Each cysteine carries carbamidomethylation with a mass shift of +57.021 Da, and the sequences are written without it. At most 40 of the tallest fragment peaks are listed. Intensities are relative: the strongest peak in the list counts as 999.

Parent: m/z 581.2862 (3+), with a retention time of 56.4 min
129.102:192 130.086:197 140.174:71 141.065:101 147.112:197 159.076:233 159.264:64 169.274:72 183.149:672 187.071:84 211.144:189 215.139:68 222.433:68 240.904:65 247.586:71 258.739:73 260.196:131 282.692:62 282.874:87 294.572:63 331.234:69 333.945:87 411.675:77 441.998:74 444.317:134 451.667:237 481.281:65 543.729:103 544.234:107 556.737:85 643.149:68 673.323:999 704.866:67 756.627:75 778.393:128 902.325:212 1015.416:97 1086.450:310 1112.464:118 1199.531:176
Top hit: DAPLPCDREEDIAIK
Estimated confidence: fairly high
Other contenders: none
Modifications: only the fixed ones; Monoisotopic mass: 1740.8352 Da; Residues whose order the peaks leave open: D1-A2, P3-L4, P5-D11
Annotation:
129.102 192 y1-18
130.086 197 y1-17
140.174 71 ?
141.065 101 ?
147.112 197 y1
159.076 233 a2
159.264 64 ?
169.274 72 ?
183.149 672 ?
187.071 84 b2
211.144 189 ?
215.139 68 ?
222.433 68 ?
240.904 65 ?
247.586 71 ?
258.739 73 ?
260.196 131 y2
282.692 62 ?
282.874 87 ?
294.572 63 ?
331.234 69 y3
333.945 87 ?
411.675 77 ?
441.998 74 ?
444.317 134 y4
451.667 237 ?
481.281 65 ?
543.729 103 ?
544.234 107 ?
556.737 85 ?
643.149 68 ?
673.323 999 y11^2+
704.866 67 ?
756.627 75 ?
778.393 128 y13^2+
902.325 212 ?
1015.416 97 ?
1086.450 310 ?
1112.464 118 ?
1199.531 176 ?

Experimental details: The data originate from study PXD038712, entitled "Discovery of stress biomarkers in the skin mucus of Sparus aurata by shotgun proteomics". organism=Sparus aurata. Conditions of this sample: material: skin mucus; treatment: hypoxia. Digestion: trypsin. Measurements were performed with Q Exactive as the instrument.